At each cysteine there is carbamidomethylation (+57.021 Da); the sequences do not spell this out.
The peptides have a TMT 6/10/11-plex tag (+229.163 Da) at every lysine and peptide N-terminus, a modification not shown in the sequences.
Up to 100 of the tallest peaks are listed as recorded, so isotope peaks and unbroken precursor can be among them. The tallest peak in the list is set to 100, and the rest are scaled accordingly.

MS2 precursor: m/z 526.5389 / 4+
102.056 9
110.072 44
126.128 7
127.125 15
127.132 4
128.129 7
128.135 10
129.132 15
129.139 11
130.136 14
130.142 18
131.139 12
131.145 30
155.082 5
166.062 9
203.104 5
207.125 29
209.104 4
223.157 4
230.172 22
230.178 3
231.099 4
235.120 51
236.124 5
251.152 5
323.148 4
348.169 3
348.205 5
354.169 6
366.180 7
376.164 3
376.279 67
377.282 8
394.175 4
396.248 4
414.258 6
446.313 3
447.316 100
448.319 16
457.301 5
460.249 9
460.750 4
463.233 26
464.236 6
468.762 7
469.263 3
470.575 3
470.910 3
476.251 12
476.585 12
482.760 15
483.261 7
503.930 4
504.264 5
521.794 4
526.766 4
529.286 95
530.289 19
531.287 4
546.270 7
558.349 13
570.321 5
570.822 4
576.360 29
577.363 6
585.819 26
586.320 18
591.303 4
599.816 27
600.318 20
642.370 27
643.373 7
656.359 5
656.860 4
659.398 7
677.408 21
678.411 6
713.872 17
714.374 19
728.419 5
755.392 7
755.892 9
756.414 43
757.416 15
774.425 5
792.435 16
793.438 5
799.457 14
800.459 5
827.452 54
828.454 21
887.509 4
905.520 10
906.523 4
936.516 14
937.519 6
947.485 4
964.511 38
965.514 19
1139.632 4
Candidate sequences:
1) PSDLNAHPHLDTEAK (confidence 0.99)
PTMs: only the fixed ones; Matched intensity: 90%; Backbone bonds with an ion: 13 of 14; Taxon: Desulfitobacterium hafniense; Precursor neutral mass: 2102.126 Da; Order not shown by the fragments: P1-S2
Peak assignments:
y1 376.279
y2 447.316
y3 576.360
y4 677.408
y5 792.435
y6 905.520
y7^2+ 521.794
y8 1139.632
y8^2+ 570.321
b2 414.258
b3 529.286
b4 642.370
b5 756.414
b6 827.452
b7 964.511
b7^2+ 482.760
b9^2+ 599.816
b10^2+ 656.359
b11^2+ 713.872
b11^3+ 476.251
y3-H2O 558.349
y4-H2O 659.398
y5-H2O 774.425
y6-H2O 887.509
b2-H2O 396.248
b7-NH3 947.485
b9-NH3^2+ 591.303
b12-H2O^2+ 755.392
a5 728.419
a6 799.457
a7 936.516
internal TE-CO 203.104
internal HP-CO 207.125
internal AH 209.104
internal HL-CO 223.157
internal TE 231.099
internal HP 235.120
internal HL 251.152
internal NAH 323.148
internal PHL 348.205
internal HLD 366.180
internal PHLD 463.233
imm(E) 102.056
imm(H) 110.072
whole tag 230.172
tag reporter 126.128
tag reporter 127.125
tag reporter 127.132
tag reporter 128.129
tag reporter 128.135
tag reporter 129.132
tag reporter 129.139
tag reporter 130.136
tag reporter 130.142
tag reporter 131.139
tag reporter 131.145
internal HP isotope 236.124
y1 isotope 377.282
y2 isotope 448.319
internal PHLD isotope 464.236
b11^3+ isotope 476.585
b7^2+ isotope 483.261
b3 isotope 530.289
y8^2+ isotope 570.822
y3 isotope 577.363
b9^2+ isotope 600.318
b4 isotope 643.373
b10^2+ isotope 656.860
y4 isotope 678.411
b11^2+ isotope 714.374
b12-H2O^2+ isotope 755.892
b5 isotope 757.416
y5 isotope 793.438
a6 isotope 800.459
b6 isotope 828.454
y6 isotope 906.523
a7 isotope 937.519
b7 isotope 965.514

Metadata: Material from Desulfitobacterium hafniense DCB-2 was analysed. Sample details: strain: DCB-2; material: cells; extract: OFF-Gel peptide fraction; fraction: 05. Protease for the digest: trypsin. Tandem mass spectra were obtained on Orbitrap Fusion Lumos by means of HCD fragmentation.